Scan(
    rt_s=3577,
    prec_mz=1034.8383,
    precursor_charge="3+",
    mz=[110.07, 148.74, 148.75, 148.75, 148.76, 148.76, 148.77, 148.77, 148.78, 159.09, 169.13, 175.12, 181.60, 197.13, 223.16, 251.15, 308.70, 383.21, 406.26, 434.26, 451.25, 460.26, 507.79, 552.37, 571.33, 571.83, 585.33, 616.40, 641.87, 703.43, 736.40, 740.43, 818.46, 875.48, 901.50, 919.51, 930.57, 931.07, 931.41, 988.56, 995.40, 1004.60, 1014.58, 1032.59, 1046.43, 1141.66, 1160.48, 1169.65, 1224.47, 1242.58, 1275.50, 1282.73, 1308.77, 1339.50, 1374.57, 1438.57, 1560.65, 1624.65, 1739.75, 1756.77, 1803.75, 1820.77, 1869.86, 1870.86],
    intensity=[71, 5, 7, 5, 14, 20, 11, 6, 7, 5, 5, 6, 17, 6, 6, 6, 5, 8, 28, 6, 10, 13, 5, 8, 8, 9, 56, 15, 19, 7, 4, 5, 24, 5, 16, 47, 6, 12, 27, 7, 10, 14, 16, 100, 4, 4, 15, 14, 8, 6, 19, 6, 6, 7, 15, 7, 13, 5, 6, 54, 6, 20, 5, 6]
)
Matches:
1. [TMTpro]-TPLSDTLHLPVWVDNDGNC[Carbamidomethyl]AAM[Oxidation]AER	99%
Formula: C126[13C]7H209N35[15N]2O44S2
Intensity explained: 77%
Bond coverage: 14 of 24
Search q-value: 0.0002
Protein match: Bifunctional UDP-N-acetylglucosamine 2-epimerase/N-acetylmannosamine kinase (Gne, Q91WG8)
Position in protein: 502-526
Species: Mus musculus
Precursor neutral mass: 3101.493 Da
Stretches of unproven order: P2-L3, P10-V11, N15-D16, G17-E24
Ions assigned:
* 175.12 = y1 +R
* 995.40 = y9
* 1224.47 = y11 +ND
* 1339.50 = y12 +D
* 1438.57 = y13 +V
* 1624.65 = y14 +W
* 1820.77 = y16 +PV
* 406.26 = b1 +[TMTpro]-T
* 616.40 = b3 +PL
* 703.43 = b4 +S
* 818.46 = b5 +D
* 919.51 = b6 +T
* 1032.59 = b7 +L
* 1169.65 = b8 +H
* 585.33 = b8^2+
* 1282.73 = b9 +L
* 641.87 = b9^2+
* 931.41 = y9-64
* 1046.43 = y10-64
* 1160.48 = y11-64
* 1275.50 = y12-64
* 1374.57 = y13-64
* 1560.65 = y14-64
* 1756.77 = y16-64
* 1803.75 = y16-17
* 1869.86 = y17-64
* 901.50 = b6-18
* 1014.58 = b7-18
* 1004.60 = a7
* 1141.66 = a8
* 169.13 = int(PV-28)
* 197.13 = int(PV)
* 223.16 = int(LH-28)
* 251.15 = int(LH)
* 383.21 = int(PVW)
* 110.07 = imm(H)
* 159.09 = imm(W)
* 1870.86 = y17-64 isotope

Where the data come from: This sample is of Mus musculus origin. Reduction, alkylation, SP3 cleanup, trypsin/Lys-C digestion, TMTpro-16plex labelling, pooling, basic pH reverse-phase fractionation (24 fractions, 12 analysed), stage-tip desalting, LC-MS/MS on Orbitrap Eclipse. Sample conditions: multiplex: pooled TMTpro-16plex channels of mixed experimental conditions. Digestion protease: trypsin. How were the spectra acquired? On Orbitrap Eclipse, using HCD.